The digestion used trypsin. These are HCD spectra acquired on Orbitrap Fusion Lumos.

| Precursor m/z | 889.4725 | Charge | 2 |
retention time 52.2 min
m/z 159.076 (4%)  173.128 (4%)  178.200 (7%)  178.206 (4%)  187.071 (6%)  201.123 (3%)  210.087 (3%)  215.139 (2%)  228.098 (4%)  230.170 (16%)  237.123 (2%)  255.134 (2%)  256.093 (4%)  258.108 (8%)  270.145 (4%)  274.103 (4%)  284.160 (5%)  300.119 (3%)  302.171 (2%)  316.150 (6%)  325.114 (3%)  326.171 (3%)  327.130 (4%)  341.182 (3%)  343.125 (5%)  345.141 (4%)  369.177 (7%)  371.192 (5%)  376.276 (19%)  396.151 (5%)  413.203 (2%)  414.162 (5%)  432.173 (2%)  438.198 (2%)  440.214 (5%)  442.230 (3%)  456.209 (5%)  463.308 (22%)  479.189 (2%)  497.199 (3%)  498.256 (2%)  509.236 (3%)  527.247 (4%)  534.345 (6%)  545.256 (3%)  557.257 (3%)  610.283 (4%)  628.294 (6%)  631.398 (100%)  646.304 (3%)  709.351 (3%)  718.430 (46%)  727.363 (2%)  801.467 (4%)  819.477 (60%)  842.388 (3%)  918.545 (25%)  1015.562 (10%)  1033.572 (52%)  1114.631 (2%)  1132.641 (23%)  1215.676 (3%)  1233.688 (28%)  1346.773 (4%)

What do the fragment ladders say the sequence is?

Precursor at m/z 889.4725 and 2+, hence neutral mass 1776.930 Da.

y fragments, read from the C-terminus, starting with one water and one proton (19.018):
y1 376.276: +357.258 = K(+229.16)
y2 463.308: +87.032 = S
y3 534.345: +71.037 = A
y4 631.398: +97.053 = P
y5 718.430: +87.032 = S
y6 819.477: +101.047 = T
y7 918.545: +99.068 = V
y8 1033.572: +115.027 = D
y9 1132.641: +99.069 = V
y10 1233.688: +101.047 = T
y11 1346.773: +113.085 = L/I
Last y -> MH+ (whole peptide): 431.16 = a gap that this step does not resolve

Start at 1.007 (a proton) and follow the b series from the N-terminus:
b(n) 187.071: +186.064 = a gap (could be W, or A + D, or E + G, in either order)
b(n) 258.108: +71.037 = A
b(n) 345.141: +87.033 = S
b(n) 432.173: +87.032 = S
b(n) 545.256: +113.083 = L/I
b(n) 646.304: +101.048 = T

Partial sequence: [186.064 Da]ASSLTVDVTSPASK[+229.1629]. Read L as L or I.

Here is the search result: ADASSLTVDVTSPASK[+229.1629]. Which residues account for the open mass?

186.064 = AD (calculated 186.064)
The peptide's calculated mass is 1776.931 Da.

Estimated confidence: firm
Annotated peaks:
631.40: y4
819.48: y6
1033.57: y8
718.43: y5
1233.69: y10
918.55: y7
1132.64: y9
463.31: y2
376.28: y1
230.17: cleaved tag
1015.56: y8-H2O
258.11: b3
187.07: b2
316.15: int TVD
628.29: b7-H2O
534.35: y3
414.16: b5-H2O
284.16: int SLT-H2O
159.08: a2
801.47: y6-H2O
274.10: int DAS
327.13: b4-H2O
256.09: int DAS-H2O
527.25: b6-H2O
1346.77: y11
345.14: b4
173.13: int SL-CO
201.12: int SL
1215.68: y10-H2O
842.39: b9-H2O
545.26: b6
646.30: b7
727.36: b8-H2O
1114.63: y9-H2O
432.17: b5
215.14: int LT
302.17: int SLT